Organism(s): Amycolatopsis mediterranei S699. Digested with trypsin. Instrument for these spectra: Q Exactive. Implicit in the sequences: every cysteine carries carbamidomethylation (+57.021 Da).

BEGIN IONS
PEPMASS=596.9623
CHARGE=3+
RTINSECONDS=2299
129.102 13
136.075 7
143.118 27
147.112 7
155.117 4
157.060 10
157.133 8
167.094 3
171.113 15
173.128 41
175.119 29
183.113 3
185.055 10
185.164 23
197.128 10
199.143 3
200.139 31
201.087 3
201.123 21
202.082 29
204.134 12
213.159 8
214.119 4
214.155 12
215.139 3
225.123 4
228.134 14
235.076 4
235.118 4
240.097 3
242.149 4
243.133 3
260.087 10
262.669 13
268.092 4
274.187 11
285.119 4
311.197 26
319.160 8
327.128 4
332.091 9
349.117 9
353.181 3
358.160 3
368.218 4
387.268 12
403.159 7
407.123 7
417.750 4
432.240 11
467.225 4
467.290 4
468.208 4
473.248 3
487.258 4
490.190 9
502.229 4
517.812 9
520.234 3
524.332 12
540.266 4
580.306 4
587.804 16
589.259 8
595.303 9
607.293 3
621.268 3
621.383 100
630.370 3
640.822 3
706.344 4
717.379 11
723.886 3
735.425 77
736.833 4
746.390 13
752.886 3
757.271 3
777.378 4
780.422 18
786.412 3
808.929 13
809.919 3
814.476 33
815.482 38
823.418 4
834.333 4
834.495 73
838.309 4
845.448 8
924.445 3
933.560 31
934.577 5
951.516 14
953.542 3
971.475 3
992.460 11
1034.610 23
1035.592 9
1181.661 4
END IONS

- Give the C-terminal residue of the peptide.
  Arginine, symbol R.

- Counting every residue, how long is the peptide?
  The peptide is 16 residues long.

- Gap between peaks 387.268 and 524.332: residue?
  They sit 137.064 apart, and that matches histidine (H) (residue mass 137.059).

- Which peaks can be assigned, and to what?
  175.119: y1 +R
274.187: y2 +V
387.268: y3 +L
524.332: y4 +H
262.669: y4 2+
621.383: y5 +P
311.197: y5 2+
735.425: y6 +N
368.218: y6 2+
834.495: y7 +V
417.750: y7 2+
933.560: y8 +V
467.290: y8 2+
1034.610: y9 +T
517.812: y9 2+
202.082: b2 +SN
349.117: b3 +M(+15.99)
185.055: b2-NH3
285.119: b3-CH4SO
332.091: b3-NH3
838.309: b8-H2O
173.128: internal TV-CO
183.113: internal TV-H2O
185.164: internal LV-CO
199.143: internal VV
201.123: internal TV
213.159: internal LV
214.119: internal VN
235.076: internal M(+15.99)S
235.118: internal PH
260.087: internal SGD
407.123: internal M(+15.99)SGD

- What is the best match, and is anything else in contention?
  SNM(+15.99)SGDFTVVNPHLVR (confident)

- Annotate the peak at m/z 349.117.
  m/z 349.117 corresponds to b3, i.e. the first 3 residues (SNM), charge 1+.